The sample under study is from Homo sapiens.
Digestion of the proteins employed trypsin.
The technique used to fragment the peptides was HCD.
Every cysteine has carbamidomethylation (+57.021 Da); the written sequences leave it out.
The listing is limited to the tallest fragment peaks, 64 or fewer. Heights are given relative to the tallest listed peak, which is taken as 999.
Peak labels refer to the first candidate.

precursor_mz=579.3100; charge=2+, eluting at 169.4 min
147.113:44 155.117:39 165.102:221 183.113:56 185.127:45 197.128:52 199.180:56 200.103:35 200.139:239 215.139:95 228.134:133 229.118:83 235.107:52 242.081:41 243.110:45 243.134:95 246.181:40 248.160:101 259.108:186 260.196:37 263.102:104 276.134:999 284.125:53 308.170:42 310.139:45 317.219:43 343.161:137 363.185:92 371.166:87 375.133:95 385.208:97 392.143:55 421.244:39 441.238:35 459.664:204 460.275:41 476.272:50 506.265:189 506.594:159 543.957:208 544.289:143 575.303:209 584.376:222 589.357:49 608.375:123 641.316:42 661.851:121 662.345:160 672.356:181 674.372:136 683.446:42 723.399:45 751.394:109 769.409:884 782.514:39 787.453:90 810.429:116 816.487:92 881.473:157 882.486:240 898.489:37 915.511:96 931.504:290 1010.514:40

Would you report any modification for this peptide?
Affirmative: deamidation on N6.

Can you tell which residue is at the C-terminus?
K, that is, lysine.

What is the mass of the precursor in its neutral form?
It is 1156.605 Da, since (m/z − 1.00728) × 2 gives that value.

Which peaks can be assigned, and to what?
y1 +K 147.113
y2 +L 260.196
y4 +AE 460.275
y5 +N[Deamidated] 575.303
y6 +P 672.356
y7 +P 769.409
y7^2 385.208
y8 +I 882.486
b2 +FQ 276.134
y7-18 751.394
b2-17 259.108
int(PN[Deamidated]A) 284.125
int(PPN[Deamidated]) 310.139

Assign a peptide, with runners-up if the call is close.
FQIPPN[Deamidated]AELK
Confidence in the match: highly likely, 90%

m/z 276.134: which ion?
The annotation at m/z 276.134 is b2, which stands for the first 2 residues (FQ), charge 1+.

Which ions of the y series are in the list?
y1, y2, y4, y5, y6, y7 and y8.